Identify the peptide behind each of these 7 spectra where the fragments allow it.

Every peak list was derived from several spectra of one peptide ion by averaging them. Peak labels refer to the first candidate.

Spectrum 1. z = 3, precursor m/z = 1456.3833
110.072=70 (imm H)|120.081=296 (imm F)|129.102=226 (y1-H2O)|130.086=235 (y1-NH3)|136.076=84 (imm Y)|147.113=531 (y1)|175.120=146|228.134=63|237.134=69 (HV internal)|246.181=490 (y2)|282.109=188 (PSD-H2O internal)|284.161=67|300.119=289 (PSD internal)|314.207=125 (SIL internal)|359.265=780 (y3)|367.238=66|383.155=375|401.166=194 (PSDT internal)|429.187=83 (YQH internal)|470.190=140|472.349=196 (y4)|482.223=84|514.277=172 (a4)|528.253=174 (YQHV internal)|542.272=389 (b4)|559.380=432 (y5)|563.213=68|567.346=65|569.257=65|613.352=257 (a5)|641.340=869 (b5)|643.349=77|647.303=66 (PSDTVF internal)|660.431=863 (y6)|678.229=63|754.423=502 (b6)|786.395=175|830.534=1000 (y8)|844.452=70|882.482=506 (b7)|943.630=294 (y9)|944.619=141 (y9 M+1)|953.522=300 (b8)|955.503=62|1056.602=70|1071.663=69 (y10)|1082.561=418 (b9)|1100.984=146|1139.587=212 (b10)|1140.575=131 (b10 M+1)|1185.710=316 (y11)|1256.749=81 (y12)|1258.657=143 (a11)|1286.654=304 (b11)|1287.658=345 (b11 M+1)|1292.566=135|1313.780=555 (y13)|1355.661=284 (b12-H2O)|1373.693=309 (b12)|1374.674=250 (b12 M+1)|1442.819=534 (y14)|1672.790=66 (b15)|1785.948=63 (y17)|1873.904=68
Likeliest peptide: IYQHVLQAEGFSPSDTVFFDDNADN(+0.98)IEGANQLGITSILVK
Match probability: 65%
Could also be: IYQHVLQAEGFSPSDTVFFDDN(+0.98)ADNIEGANQLGITSILVK (30%)
Positional isomers that this scan does not fully resolve.
Species: Escherichia coli

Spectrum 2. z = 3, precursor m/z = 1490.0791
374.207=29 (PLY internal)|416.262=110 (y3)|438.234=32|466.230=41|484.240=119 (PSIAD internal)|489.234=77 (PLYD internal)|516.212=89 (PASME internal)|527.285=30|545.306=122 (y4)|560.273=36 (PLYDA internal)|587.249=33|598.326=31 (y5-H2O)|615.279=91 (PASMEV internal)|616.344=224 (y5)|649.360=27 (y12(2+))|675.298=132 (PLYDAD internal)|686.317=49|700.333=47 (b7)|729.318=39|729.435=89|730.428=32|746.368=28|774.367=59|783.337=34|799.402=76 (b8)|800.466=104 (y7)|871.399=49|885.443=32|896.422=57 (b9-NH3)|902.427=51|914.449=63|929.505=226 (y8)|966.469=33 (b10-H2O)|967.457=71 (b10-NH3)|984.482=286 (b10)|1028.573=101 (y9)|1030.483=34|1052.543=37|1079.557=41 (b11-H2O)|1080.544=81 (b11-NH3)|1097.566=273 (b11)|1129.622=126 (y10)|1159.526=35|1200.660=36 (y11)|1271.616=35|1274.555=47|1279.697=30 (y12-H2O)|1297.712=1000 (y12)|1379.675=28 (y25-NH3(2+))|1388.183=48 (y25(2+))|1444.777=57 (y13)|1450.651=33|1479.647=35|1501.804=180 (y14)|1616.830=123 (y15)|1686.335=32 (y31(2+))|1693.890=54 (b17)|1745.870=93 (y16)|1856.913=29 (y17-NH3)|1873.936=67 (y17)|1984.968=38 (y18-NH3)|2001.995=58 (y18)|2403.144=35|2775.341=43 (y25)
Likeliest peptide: IAPASMEVNALPSIADIPLYDADVQQEDGFPATVEALAEQIR
Match probability: 99%
Could also be: -
Formula: C197H311N49O67S | Calculated monoisotopic mass: 4467.2156 Da | Intensity explained: 83% | Order not shown by the fragments: I1-E7, N9-A10, P12-I17, P18-V24, A36-L37, Q40-R42

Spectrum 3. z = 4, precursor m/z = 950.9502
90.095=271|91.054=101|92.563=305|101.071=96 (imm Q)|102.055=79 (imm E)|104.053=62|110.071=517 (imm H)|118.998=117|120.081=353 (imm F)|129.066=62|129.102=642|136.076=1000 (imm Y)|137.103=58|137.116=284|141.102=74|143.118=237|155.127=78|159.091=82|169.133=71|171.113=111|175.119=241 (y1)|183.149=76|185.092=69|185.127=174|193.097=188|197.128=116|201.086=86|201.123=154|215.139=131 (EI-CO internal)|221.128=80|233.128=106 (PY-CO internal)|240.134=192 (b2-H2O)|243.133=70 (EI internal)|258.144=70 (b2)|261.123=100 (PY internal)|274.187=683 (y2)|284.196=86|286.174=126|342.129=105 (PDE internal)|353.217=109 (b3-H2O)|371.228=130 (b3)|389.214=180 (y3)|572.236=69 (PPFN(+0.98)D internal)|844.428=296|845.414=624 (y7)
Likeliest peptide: KEIPDEVHVDPYLCTYYYEINN(+0.98)QKPPFN(+0.98)DVR
Match probability: 30%
Could also be: KEIPDEVHVDPYLCTYYYEIN(+0.98)NQKPPFN(+0.98)DVR (25%)
Positional isomers that this scan does not fully resolve.

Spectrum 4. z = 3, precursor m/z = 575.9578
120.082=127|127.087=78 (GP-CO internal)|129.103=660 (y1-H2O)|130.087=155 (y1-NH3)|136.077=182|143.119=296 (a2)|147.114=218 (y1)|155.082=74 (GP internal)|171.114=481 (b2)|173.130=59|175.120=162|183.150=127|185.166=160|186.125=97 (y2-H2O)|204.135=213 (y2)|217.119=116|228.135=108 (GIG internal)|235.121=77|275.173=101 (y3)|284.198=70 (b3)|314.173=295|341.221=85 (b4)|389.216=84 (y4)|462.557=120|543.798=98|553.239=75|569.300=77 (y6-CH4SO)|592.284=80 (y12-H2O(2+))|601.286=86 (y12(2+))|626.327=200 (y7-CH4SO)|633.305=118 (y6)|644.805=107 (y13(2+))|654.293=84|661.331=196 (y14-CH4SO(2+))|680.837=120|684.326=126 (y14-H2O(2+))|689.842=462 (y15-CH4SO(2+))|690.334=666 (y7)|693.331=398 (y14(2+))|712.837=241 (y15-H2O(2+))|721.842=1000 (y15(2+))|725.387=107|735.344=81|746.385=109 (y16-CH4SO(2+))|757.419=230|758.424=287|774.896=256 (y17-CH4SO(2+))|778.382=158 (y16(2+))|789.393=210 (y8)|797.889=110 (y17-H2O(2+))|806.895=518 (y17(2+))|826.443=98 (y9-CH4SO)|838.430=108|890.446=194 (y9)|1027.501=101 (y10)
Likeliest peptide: IGIGPSSSHTVGPM(+15.99)NAGK
Match probability: 99%
Could also be: -
Formula: C72H120N22O25S | Calculated monoisotopic mass: 1724.8516 Da | Intensity explained: 76% | Species: Escherichia coli | Order not shown by the fragments: P13-M14

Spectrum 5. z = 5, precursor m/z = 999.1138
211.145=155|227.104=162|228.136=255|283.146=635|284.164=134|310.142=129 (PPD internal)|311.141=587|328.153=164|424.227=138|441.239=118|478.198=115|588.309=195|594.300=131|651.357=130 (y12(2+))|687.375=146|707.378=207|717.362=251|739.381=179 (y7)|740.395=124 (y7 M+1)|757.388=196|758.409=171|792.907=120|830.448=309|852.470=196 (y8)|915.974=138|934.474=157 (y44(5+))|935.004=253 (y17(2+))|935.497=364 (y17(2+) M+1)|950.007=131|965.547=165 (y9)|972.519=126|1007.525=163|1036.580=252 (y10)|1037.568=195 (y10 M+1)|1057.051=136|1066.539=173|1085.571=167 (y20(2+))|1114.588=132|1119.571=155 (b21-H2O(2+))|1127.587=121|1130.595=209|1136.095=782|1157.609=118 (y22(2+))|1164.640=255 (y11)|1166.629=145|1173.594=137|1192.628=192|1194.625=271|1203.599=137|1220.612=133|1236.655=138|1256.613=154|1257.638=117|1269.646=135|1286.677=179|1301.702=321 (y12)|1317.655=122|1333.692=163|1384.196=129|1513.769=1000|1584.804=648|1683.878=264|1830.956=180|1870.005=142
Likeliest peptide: ILPPPPDVN(+0.98)IMPFEQASGHTIHTIASGPGFPEDLIHQALLTAAYSAR
Match probability: 60%
Could also be: -

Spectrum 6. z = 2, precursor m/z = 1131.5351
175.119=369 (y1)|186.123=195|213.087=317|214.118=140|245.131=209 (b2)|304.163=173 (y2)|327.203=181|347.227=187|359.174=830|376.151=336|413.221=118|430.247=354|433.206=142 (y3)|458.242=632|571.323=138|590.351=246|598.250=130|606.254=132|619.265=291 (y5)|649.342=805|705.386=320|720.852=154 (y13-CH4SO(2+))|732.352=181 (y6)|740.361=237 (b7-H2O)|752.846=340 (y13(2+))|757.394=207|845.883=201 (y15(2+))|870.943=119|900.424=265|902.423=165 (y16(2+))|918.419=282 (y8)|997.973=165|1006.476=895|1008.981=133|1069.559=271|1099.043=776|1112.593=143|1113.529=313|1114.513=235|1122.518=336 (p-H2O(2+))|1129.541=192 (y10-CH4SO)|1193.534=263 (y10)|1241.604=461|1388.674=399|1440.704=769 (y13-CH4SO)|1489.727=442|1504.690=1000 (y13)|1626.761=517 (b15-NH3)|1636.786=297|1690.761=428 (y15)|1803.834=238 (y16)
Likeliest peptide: IMN(+0.98)VLGEPVDM(+15.99)KGEIGEEER
Match probability: 99%
Could also be: -
Formula: C94H156N24O36S2 | Calculated monoisotopic mass: 2261.0556 Da | Intensity explained: 39% | Species: Escherichia coli | Order not shown by the fragments: I1-M2, N3-V4, G6-E7, P8-D10, M11-K12, G13-E14, G16-E17

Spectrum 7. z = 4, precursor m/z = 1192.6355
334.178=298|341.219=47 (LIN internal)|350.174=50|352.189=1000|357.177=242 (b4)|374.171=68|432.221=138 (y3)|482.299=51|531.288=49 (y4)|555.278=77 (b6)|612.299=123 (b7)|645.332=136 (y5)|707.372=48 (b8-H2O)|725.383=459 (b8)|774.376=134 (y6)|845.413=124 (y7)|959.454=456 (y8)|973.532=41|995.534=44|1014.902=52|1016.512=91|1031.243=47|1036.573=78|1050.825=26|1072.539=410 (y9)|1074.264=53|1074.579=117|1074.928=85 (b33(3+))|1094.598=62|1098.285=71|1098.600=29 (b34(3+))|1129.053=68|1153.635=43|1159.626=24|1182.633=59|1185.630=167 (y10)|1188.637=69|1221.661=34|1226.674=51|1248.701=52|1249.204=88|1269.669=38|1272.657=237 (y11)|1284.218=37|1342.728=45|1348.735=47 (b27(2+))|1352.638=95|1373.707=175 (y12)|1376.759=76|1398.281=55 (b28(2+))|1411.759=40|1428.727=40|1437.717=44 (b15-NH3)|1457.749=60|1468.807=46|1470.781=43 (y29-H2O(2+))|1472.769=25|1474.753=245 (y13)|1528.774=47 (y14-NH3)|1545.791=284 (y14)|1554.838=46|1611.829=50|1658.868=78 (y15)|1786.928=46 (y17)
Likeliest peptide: IGADPTGLPFN(+0.98)SVIALELHGGKPLSPLVN(+0.98)AGAIATTSLINAENVEQR
Match probability: 90%
Could also be: -
Formula: C211H344N56O69 | Calculated monoisotopic mass: 4766.5131 Da | Intensity explained: 55% | Species: Escherichia coli | Order not shown by the fragments: I1-D4, P5-T6, P9-L27, N29-A30, G31-A32, E45-R47

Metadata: The sample comes from Escherichia coli. Fragmentation | HCD.